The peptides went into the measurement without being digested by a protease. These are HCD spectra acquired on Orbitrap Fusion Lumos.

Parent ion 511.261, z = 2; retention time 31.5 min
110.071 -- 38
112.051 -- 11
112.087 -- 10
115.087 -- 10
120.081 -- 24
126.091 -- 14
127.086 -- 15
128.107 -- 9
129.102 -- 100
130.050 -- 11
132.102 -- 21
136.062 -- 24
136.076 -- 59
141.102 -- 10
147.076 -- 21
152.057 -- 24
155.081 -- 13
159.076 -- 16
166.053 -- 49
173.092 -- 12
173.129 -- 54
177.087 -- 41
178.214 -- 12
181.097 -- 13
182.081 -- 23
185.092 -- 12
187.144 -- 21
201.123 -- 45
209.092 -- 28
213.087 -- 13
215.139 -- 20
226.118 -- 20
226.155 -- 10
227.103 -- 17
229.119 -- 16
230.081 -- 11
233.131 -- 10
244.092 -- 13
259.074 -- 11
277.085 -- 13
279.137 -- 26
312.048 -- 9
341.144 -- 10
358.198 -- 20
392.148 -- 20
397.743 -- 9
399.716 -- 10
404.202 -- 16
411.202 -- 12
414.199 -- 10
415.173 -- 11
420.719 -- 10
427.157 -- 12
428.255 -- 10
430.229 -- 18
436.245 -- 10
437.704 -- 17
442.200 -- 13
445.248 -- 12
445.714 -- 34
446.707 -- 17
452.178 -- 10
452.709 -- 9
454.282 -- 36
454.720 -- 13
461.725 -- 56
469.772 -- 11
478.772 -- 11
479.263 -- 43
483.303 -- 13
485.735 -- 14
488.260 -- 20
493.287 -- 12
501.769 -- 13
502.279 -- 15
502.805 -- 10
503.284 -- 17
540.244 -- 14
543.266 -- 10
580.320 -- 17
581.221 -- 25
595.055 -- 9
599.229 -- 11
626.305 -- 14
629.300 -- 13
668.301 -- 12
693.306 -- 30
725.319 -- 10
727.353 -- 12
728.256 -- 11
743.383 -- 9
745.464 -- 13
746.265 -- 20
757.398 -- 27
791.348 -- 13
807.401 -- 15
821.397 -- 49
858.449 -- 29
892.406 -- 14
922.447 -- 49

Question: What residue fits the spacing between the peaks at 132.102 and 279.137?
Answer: A difference of 147.035 is observed; it matches methionine (M) with oxidation, residue mass 147.035.

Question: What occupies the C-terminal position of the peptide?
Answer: Leucine or isoleucine (L/I).

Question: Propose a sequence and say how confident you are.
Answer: VTKNHYM(ox)L
Reliability: confident

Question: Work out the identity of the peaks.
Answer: immonium Y at 136.08, y(7)++ at 461.73, a(2) at 173.13, y(6) at 821.40, y(7) at 922.45, b(2) at 201.12, precursor-CH4SO++ at 479.26, immonium H at 110.07, b(7)++ at 445.71, y(5) at 693.31, y(7)-CH4SO at 858.45, y(6)-CH4SO at 757.40, y(2) at 279.14, y(1) at 132.10, y(2)-CH4SO at 215.14, b(5) at 580.32, y(3) at 442.20, y(5)-CH4SO at 629.30, y(6)++ at 411.20, int(NHY) at 415.17, int(KNHY) at 543.27, b(6) at 743.38

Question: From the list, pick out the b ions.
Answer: b2, b5, b6 and b7.

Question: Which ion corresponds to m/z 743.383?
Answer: The annotation at m/z 743.383 is b(6), which stands for the first 6 residues (VTKNHY), charge 1+.

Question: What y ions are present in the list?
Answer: y1, y2, y3, y5, y6 and y7.

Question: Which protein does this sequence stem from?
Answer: Integrin beta-5 (ITGB5, P18084), residues 337 to 344.